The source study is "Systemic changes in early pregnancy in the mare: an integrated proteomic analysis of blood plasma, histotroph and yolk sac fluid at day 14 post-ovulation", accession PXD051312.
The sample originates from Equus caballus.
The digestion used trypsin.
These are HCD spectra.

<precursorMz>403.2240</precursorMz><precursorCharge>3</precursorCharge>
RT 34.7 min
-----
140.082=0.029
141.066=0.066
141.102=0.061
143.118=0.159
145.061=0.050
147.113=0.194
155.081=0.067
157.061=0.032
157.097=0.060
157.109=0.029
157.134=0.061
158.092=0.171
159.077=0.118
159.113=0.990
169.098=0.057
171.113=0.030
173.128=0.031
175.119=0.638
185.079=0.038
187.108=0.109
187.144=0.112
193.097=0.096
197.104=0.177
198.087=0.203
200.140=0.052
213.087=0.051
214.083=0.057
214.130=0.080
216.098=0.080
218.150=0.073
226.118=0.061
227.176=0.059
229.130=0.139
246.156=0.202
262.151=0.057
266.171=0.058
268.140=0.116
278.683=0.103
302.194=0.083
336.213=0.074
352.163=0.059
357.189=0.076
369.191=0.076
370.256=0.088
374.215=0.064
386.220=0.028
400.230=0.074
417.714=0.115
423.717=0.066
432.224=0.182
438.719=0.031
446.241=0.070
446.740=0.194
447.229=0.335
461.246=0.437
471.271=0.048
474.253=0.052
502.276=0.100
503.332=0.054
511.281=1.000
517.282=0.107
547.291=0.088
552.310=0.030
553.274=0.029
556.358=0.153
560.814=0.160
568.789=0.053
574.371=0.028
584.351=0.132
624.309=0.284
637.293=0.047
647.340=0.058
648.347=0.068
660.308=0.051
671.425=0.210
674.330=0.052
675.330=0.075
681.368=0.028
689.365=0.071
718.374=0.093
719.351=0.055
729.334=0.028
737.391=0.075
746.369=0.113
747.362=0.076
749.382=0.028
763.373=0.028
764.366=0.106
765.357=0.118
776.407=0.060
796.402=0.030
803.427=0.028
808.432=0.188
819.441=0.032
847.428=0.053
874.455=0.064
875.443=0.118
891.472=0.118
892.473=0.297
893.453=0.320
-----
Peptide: SVGRALYSQAR
Confidence: secure
Modified residues: none
Formula: C51H86N18O16
Theoretical neutral mass: 1206.6469 Da
Precursor error: +2.7 ppm
Share of listed intensity explained: 48%
Cleavages seen: 9 of 10
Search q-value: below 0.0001
Observed mass: 1206.650 Da
Identified fragments: 157.10: internal VG, 157.11: y1-18, 158.09: y1-17, 159.11: a2, 169.10: b2-18, 175.12: y1, 187.11: b2, 198.09: internal SQ-18, 214.13: internal GR, 216.10: internal SQ, 226.12: b3-18, 229.13: y2-17, 246.16: y2, 357.19: y3-17, 374.22: y3, 400.23: b4, 461.25: y4, 471.27: b5, 474.25: y8-17(2+), 502.28: y9-18(2+), 511.28: y9(2+), 556.36: a6, 560.81: y10(2+), 584.35: b6, 624.31: y5, 737.39: y6, 808.43: y7